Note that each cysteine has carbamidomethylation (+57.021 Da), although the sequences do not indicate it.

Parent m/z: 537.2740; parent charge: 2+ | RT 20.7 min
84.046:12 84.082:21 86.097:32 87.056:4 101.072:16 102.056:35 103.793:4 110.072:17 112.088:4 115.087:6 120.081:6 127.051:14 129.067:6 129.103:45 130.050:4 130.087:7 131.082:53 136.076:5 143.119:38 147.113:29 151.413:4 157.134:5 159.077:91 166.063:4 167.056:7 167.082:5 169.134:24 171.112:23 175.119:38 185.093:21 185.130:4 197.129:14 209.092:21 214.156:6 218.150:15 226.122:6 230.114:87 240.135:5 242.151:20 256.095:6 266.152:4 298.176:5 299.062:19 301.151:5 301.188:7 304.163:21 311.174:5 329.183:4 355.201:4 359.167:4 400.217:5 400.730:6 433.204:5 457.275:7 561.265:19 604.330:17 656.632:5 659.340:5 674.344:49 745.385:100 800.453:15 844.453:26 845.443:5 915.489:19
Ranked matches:
* SAAVALQEER	0.90
Modified residues: none | Chemical formula: C44H76N14O17 | Mass error: -16.6 ppm | Protein: Acyl-CoA dehydrogenase family member 8 (ACAD8, A0ABI7XAX1) | Organism: Felis catus | Neutral mass: 1072.533 Da | Order not fixed by the main ion series: S1-A2
Peak labels:
  84.046 E-H2O immonium
  86.097 L/I immonium
  101.072 Q immonium
  102.056 E immonium
  112.088 R-NH3 immonium
  131.082 a2
  143.119 internal AV-CO
  157.134 internal AL-CO
  159.077 b2
  171.112 internal AV
  175.119 y1
  185.130 internal AL
  214.156 internal LQ-CO
  230.114 b3
  242.151 internal LQ
  301.188 a4
  304.163 y2
  311.174 b4-H2O
  329.183 b4
  400.217 b5
  433.204 y3
  561.265 y4
  674.344 y5
  745.385 y6
  844.453 y7
  915.489 y8

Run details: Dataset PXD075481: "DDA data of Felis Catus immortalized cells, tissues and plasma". The material is from Felis catus. The digestion used trypsin. Fragment spectra were generated by HCD and measured on Q Exactive HF.